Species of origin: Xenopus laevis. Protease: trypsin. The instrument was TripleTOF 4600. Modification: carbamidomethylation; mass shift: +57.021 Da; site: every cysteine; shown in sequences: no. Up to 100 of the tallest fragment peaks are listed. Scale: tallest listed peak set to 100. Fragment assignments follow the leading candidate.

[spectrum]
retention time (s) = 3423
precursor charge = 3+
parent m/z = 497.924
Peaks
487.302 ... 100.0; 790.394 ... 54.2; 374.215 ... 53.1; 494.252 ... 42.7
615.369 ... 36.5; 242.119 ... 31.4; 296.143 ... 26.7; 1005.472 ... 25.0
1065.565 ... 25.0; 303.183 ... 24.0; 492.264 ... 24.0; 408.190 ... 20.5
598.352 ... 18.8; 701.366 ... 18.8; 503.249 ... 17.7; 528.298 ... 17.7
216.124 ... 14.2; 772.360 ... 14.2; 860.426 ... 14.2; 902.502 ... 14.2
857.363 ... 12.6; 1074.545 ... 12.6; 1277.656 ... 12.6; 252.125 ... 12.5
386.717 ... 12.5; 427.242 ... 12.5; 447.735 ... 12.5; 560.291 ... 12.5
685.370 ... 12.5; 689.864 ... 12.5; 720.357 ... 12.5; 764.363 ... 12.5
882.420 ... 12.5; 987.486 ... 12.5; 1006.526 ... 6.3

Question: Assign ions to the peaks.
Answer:
303.183	y2 +QR
374.215	y3 +A
487.302	y4 +L
615.369	y5 +Q
1277.656	y11
689.864	y12^2+ +T
790.394	b7
1005.472	b9 +SQ
503.249	b9^2+
685.370	y6-17
1065.565	y9-18
987.486	b9-18
492.264	p-17^3+

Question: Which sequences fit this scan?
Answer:
- ITGHFYASQLAQR (90%)

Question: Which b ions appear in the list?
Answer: b7 and b9.

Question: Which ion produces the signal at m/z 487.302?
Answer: That's y4 at m/z 487.302, in other words the last 4 residues (LAQR), charge 1+.

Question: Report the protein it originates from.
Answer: Insulin-like growth factor 2 mRNA-binding protein 3-A (igf2bp3-a, O73932), residues 552 to 564; the same sequence is also encoded elsewhere (other genes: 3).